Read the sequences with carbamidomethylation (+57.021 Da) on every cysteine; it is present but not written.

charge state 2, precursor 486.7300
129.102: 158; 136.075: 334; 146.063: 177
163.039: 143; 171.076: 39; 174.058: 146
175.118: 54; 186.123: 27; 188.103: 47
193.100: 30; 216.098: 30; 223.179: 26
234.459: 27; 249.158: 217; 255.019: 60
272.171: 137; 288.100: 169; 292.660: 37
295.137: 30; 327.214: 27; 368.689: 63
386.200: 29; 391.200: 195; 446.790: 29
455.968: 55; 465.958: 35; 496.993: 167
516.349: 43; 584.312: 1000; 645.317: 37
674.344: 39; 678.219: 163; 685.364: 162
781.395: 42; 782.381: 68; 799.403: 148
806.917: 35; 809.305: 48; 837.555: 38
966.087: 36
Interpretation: (ac)-MNTPSQPR (99%)
PTMs: acetylation on the N-terminus | Theoretical neutral mass: 971.4495 Da | Explained intensity: 55% | Protein's organism: Homo sapiens | Residues the ladder does not order: P4-Q6
Peak assignments: 175.118 is y1; 272.171 is y2; 584.312 is y5; 292.660 is y5 2+; 685.364 is y6; 799.403 is y7; 174.058 is b1; 288.100 is b2; 781.395 is y7-H2O; 782.381 is y7-NH3; 391.200 is y7-H2O 2+; 146.063 is a1; 188.103 is internal NT-CO; 216.098 is internal NT

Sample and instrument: Organism(s): Homo sapiens. Spectra were acquired by HCD fragmentation.